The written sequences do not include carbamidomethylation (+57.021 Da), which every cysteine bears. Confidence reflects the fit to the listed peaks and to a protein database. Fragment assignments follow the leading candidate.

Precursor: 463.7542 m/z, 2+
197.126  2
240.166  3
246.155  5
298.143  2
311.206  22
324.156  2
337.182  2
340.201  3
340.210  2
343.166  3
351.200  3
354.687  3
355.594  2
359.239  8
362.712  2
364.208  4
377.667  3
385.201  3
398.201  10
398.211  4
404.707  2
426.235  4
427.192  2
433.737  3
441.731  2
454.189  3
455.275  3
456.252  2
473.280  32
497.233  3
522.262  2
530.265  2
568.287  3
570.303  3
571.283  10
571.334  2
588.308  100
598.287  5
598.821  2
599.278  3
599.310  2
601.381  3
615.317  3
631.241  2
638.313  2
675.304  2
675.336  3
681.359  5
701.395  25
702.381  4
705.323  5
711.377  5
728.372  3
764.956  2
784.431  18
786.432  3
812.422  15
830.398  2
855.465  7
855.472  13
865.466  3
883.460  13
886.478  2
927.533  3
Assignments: internal-T(-h2o)L 197.126 | y2 246.155 | y6²⁺ 351.200 | y3 359.239 | y4-NH3 456.252 | y4 473.280 | y5-H2O 570.303 | y5-NH3 571.283 | y5 588.308 | b7 681.359 | y6 701.395 | y7 784.431 | y8 855.465
Hits:
  AAT(-h2o)LDNIAR: probable
Modifications: dehydration on T3
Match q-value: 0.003
Protein: Histidine--tRNA ligase (hisS, Q9A2P3)
Position in protein: 257-265
Order not shown by the fragments: A8-R9

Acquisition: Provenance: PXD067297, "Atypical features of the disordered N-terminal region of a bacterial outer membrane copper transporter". Taxon: Caulobacter vibrioides NA1000. Conditions of this sample: strain: NA1000; medium: PYE. Digest: trypsin. The instrument in this experiment was timsTOF Pro.